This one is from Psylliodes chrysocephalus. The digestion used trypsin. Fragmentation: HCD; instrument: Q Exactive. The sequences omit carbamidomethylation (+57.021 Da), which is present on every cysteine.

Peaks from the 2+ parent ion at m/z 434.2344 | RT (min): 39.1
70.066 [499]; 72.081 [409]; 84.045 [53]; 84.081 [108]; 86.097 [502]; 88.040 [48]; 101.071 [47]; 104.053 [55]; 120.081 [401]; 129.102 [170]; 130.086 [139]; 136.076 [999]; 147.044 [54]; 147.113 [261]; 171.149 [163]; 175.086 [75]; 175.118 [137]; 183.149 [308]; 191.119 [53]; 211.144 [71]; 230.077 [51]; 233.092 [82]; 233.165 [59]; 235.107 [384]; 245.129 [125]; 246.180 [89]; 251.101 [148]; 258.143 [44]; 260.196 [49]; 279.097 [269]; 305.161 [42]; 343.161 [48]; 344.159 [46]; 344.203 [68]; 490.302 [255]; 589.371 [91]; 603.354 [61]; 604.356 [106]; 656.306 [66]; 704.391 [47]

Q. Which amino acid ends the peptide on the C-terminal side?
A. Lysine (K).

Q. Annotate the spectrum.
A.
imm(P) 70.066
imm(V) 72.081
imm(K-NH3) 84.081
imm(D) 88.040
imm(F) 120.081
y1-H2O 129.102
y1-NH3 130.086
imm(Y) 136.076
y1 147.113
internal-PF 245.129
y2 246.180
a2 251.101
b2 279.097
y4 490.302
y5 589.371
y6 704.391

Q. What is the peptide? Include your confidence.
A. YDVPFVK, probability 0.99

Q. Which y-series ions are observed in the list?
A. y1, y2, y4, y5 and y6.